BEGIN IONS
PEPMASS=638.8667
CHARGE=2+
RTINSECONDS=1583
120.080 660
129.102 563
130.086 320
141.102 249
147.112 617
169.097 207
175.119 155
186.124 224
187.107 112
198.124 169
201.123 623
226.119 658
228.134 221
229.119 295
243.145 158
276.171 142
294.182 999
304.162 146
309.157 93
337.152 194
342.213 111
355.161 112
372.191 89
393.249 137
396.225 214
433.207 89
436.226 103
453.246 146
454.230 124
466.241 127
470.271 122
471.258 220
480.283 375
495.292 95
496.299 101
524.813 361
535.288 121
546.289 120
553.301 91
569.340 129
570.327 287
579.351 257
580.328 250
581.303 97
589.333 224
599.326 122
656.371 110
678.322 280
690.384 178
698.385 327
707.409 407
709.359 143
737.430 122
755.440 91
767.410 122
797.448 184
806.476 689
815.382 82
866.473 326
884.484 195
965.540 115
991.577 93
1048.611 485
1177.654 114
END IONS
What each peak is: imm(F) 120.080 | y1-H2O 129.102 | y1-NH3 130.086 | y1 147.112 | int(VS-H2O) 169.097 | int(VS) 187.107 | a2 201.123 | int(VQ) 228.134 | b2 229.119 | int(GK(cam)) 243.145 | y2-H2O 276.171 | y2 294.182 | int(GK(cam)V) 342.213 | int(EGK(cam)) 372.191 | y3 393.249 | b4-H2O 453.246 | b4-NH3 454.230 | int(GK(cam)VQ) 470.271 | b4 471.258 | y4 480.283 | y8++ 496.299 | y9++ 524.813 | b5-NH3 553.301 | b5 570.327 | y5 579.351 | y10-H2O++ 580.328 | y10++ 589.333 | y6-NH3 690.384 | b6 698.385 | y6 707.409 | b7 797.448 | y7 806.476 | b8-H2O 866.473 | b8 884.484 | b9-H2O 965.540 | y8 991.577 | y9 1048.611 | y10 1177.654
Plausible peptides:
1. VEGK(cam)VQVSVFK | probable
PTMs: carbamidomethylation on K4 | Molecular formula: C58H97N15O17 | Share of listed intensity explained: 72% | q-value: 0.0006 | From protein: Argininosuccinate synthase (Ass1, P16460) | Location: 345-355

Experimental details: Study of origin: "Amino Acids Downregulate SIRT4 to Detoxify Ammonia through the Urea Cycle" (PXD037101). The biological material was derived from Mus musculus. The study asks how amino acids regulate ammonia removal and shows that SIRT4 removes lysine carbamylation from ornithine transcarbamylase (OTC K307) to inactivate it. These two runs are carbamyl-lysine-enriched peptide analyses of mouse liver, used to screen for carbamylated proteins. The sample: material: liver; extract: carbamyl-lysine peptide immunoenrichment. The sample was digested using trypsin. The measurements used Orbitrap Fusion Lumos as the mass spectrometer and HCD for fragmentation.